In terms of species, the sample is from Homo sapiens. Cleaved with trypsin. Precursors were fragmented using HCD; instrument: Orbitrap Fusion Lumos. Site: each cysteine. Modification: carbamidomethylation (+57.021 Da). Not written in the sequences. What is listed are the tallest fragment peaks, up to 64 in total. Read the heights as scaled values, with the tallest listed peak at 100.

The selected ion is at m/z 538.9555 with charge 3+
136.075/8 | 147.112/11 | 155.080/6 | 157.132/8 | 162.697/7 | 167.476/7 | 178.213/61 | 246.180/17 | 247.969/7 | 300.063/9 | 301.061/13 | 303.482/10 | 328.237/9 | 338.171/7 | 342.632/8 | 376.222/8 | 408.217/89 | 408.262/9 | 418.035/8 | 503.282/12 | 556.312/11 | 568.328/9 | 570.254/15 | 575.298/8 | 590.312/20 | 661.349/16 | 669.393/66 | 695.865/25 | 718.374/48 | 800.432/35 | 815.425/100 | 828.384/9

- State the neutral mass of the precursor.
  The value is 1613.845 Da, the product of (m/z − 1.00728) and 3.

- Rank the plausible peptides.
  K(+114.04)IAELMPGASGAEVK (confidence 0.99)

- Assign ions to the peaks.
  {"147.11": "y1", "155.08": "internal PG", "246.18": "y2", "328.24": "a2", "408.22": "y9++", "503.28": "y5", "556.31": "b4", "590.31": "y6", "661.35": "y7", "669.39": "b5", "718.37": "y8", "800.43": "b6", "815.43": "y9"}

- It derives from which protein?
  26S proteasome regulatory subunit 8 (PSMC5, P62195), residues 346 to 360.

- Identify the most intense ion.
  The peak at m/z 815.425 is assigned to y9, which represents the last 9 residues (PGASGAEVK), charge 1+.

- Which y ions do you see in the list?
  y1, y2, y5, y6, y7, y8 and y9.

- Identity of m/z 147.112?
  That's y1 at m/z 147.112, in other words the last residue (K), charge 1+.